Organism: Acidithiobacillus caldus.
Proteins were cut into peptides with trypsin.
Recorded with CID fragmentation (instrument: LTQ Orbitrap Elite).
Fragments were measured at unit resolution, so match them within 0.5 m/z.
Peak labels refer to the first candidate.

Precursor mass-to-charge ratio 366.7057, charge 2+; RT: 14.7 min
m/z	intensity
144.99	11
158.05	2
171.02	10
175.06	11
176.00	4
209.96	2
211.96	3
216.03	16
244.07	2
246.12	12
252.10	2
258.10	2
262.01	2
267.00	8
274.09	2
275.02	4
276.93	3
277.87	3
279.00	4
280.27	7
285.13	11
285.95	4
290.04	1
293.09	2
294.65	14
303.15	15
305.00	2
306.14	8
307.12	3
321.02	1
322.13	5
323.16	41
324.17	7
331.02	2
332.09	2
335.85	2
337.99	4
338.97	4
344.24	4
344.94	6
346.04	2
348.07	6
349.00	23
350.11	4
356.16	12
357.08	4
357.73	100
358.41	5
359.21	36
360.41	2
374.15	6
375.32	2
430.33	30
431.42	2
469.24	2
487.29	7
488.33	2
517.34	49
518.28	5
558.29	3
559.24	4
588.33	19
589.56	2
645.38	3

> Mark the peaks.
144.99 is b2, 175.06 is y1, 216.03 is b3, 246.12 is y2, 285.13 is b4-H2O, 294.65 is y6^2, 303.15 is b4, 323.16 is y7^2, 356.16 is b5-H2O, 357.08 is b5-H2O isotope, 357.73 is precursor-H2O^2, 359.21 is y3, 374.15 is b5, 375.32 is b5 isotope, 430.33 is y4, 431.42 is y4 isotope, 469.24 is b6-H2O, 487.29 is b6, 488.33 is b6 isotope, 517.34 is y5, 518.28 is y5 isotope, 558.29 is b7, 588.33 is y6, 645.38 is y7

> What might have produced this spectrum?
SGASAIAR
Chance of being right: 99%

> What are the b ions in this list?
b2, b3, b4, b5, b6 and b7.

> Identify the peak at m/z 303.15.
The signal at m/z 303.15 corresponds to b4, namely the first 4 residues (SGAS), charge 1+.

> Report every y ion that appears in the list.
y1, y2, y3, y4, y5, y6 and y7.